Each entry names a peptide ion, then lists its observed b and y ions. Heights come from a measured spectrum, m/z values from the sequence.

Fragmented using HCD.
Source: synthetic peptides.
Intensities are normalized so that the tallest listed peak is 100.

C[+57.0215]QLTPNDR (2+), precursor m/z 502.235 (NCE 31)
```text
175.119[36%] y1+
251.124[5%] y4++
289.096[70%] b2+
290.146[3%] y2+
301.648[1%] y5++
402.181[17%] b3+
404.189[6%] y3+
422.220[3%] y7++
501.242[89%] y4+
602.289[64%] y5+
715.373[100%] y6+
829.351[1%] b7+
843.432[5%] y7+
```

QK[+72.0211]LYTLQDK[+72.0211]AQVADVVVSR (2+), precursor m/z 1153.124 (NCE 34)
```text
175.119[33%] y1+
262.151[29%] y2+
329.182[89%] b2+
361.219[32%] y3+
442.266[69%] b3+
460.288[34%] y4+
559.356[84%] y5+
605.329[6%] b4+
674.383[23%] y6+
706.377[7%] b5+
745.420[57%] y7+
844.489[42%] y8+
972.547[53%] y9+
1043.584[81%] y10+
1062.547[5%] b8+
1243.700[92%] y11+
1333.700[6%] b10+
1358.727[95%] y12+
1486.786[100%] y13+
1599.870[56%] y14+
1700.918[73%] y15+
1863.981[47%] y16+
1977.065[28%] y17+
```

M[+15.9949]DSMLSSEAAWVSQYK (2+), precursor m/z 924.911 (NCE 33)
```text
147.113[59%] y1+
263.070[100%] b2+
310.176[31%] y2+
350.102[67%] b3+
481.142[12%] b4+
525.267[75%] y4+
624.335[37%] y5+
810.414[29%] y6+
1168.563[18%] y10+
1255.595[45%] y11+
1368.679[18%] y12+
1586.752[13%] y14+
```

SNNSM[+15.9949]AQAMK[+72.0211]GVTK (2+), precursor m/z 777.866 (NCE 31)
```text
147.113[100%] y1+
202.082[61%] b2+
248.160[73%] y2+
347.229[30%] y3+
404.250[78%] y4+
604.366[71%] y5+
806.444[67%] y7+
934.503[17%] y8+
1005.540[46%] y9+
1152.575[19%] y10+
1239.607[1%] y11+
1307.572[6%] b12+
```

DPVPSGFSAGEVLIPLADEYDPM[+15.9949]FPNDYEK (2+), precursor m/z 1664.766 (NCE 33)
```text
213.087[23%] b2+
700.330[19%] b7+
765.341[87%] y6+
912.410[19%] y7+
1093.504[62%] y18++
1143.532[23%] b12+
1156.498[100%] y9+
1256.616[20%] b13+
1271.525[18%] y10+
```